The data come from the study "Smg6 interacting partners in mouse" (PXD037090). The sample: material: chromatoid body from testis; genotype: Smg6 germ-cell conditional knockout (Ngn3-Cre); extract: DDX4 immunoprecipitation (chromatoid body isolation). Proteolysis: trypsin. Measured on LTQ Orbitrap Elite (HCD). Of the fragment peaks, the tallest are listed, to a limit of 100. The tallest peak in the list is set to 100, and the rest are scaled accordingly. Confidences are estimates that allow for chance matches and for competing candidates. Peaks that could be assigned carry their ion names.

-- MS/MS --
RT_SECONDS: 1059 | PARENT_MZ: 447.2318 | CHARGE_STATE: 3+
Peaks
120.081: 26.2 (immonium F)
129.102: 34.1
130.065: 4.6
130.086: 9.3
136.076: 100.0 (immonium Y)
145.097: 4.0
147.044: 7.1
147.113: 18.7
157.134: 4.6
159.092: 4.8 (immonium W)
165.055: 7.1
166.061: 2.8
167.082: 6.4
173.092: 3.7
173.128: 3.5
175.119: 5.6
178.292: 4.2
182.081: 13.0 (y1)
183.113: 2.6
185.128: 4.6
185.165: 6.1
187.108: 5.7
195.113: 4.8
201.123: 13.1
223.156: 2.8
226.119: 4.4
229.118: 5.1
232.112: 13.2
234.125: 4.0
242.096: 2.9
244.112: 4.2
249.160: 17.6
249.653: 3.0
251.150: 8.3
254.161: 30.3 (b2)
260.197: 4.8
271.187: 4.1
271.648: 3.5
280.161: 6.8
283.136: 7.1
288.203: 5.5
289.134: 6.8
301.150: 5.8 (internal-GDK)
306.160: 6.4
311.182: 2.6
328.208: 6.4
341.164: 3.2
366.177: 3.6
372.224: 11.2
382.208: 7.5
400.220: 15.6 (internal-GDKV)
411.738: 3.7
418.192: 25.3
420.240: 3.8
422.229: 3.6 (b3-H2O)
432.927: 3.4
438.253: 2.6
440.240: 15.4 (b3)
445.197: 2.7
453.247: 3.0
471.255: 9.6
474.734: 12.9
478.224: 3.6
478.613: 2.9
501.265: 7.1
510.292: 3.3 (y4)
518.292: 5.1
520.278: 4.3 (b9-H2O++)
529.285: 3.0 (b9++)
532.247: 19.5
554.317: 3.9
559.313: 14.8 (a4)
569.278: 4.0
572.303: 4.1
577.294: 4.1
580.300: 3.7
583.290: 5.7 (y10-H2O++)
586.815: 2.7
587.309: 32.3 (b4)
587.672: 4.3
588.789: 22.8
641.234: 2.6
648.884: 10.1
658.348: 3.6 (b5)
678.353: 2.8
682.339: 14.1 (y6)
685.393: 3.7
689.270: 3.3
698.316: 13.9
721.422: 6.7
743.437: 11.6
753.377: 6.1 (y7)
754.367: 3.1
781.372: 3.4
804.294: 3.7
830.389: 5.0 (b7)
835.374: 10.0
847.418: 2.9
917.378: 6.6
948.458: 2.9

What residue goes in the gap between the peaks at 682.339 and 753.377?
Taking the difference yields 71.038, in agreement with alanine (A), residue mass 71.037.

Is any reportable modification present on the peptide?
Negative.

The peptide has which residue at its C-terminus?
It is tyrosine (Y).

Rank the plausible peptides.
RPWFAGDKVTY
Conf.: confident